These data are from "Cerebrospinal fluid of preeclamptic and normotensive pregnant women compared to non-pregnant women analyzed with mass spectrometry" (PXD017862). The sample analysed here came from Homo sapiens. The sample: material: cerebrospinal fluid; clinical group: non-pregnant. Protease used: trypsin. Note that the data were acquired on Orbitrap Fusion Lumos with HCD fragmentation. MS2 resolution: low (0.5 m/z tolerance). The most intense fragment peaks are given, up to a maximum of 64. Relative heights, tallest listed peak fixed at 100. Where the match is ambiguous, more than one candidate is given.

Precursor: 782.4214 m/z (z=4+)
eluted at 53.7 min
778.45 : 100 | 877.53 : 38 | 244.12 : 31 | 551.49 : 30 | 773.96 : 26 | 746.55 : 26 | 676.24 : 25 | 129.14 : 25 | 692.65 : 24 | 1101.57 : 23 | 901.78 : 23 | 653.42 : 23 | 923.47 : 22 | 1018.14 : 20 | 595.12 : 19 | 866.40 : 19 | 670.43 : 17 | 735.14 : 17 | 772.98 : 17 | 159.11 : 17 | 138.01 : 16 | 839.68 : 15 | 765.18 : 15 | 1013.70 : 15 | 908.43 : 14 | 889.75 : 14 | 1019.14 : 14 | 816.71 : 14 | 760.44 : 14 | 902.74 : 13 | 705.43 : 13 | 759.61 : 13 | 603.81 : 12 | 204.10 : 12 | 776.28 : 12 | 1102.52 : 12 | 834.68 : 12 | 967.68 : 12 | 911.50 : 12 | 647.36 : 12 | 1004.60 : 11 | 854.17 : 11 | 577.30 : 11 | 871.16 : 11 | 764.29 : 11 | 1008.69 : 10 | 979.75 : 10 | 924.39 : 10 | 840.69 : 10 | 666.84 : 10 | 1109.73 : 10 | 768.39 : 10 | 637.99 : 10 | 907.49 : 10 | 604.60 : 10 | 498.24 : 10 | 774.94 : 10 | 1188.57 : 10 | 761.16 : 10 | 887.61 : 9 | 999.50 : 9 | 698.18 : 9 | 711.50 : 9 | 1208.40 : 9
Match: SCGLHQLLRGPEVQLVAHSPWLKDSLSR
How sure: 90%
Mods: none
Monoisotopic mass: 3125.6557 Da
Precursor mass error: +0.3 ppm
Explained intensity: 30%
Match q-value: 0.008
Order not shown by the fragments: S1-H5, Q6-R9, G10-L15, W21-L22, D24-R28
Annotation: 159.11 W immonium; 244.12 y2-H2O; 498.24 b5; 551.49 y9++; 577.30 y5; 676.24 b19+++; 705.43 y6; 816.71 b15++; 866.40 b16++; 877.53 y23+++; 901.78 b17++; 1004.60 y8; 1008.69 b9; 1013.70 b19++; 1101.57 y9; 1102.52 y9 iso1; 1188.57 y10